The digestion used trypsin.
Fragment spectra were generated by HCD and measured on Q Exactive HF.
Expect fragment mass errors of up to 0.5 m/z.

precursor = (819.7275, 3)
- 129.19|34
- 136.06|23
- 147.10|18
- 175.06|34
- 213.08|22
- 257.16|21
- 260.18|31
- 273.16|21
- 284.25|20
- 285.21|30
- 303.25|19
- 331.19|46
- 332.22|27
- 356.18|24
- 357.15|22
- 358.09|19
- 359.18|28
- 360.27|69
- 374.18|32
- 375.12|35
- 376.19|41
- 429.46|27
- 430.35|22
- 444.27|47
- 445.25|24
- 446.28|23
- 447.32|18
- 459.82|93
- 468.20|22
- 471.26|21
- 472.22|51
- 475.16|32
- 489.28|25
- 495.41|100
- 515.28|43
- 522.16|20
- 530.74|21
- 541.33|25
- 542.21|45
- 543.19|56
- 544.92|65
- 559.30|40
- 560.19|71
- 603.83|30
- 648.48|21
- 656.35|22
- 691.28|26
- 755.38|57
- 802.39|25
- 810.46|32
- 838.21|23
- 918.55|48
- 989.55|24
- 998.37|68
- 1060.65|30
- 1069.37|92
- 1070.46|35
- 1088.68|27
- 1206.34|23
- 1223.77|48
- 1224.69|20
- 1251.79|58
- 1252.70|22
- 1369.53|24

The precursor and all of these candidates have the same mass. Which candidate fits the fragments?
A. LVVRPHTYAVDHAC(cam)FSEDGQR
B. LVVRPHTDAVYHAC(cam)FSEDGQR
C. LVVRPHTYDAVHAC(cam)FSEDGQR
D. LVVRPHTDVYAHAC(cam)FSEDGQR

Candidate B: LVVRPHTDAVYHAC(cam)FSEDGQR.

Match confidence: very strong, 99%
Explained peaks: 175.06 -> y1, 303.25 -> y2, 360.27 -> y3, 475.16 -> y4, 691.28 -> y6, 838.21 -> y7, 998.37 -> y8, 1069.37 -> y9, 1206.34 -> y10, 603.83 -> y10²⁺, 1369.53 -> y11, 213.08 -> b2, 468.20 -> b4, 918.55 -> b8, 459.82 -> b8²⁺, 989.55 -> b9, 495.41 -> b9²⁺, 1088.68 -> b10, 544.92 -> b10²⁺, 1251.79 -> b11, 810.46 -> b14²⁺, 285.21 -> y2-H2O, 284.25 -> a3, 136.06 -> Y immonium, 1070.46 -> y9 13C, 1252.70 -> b11 13C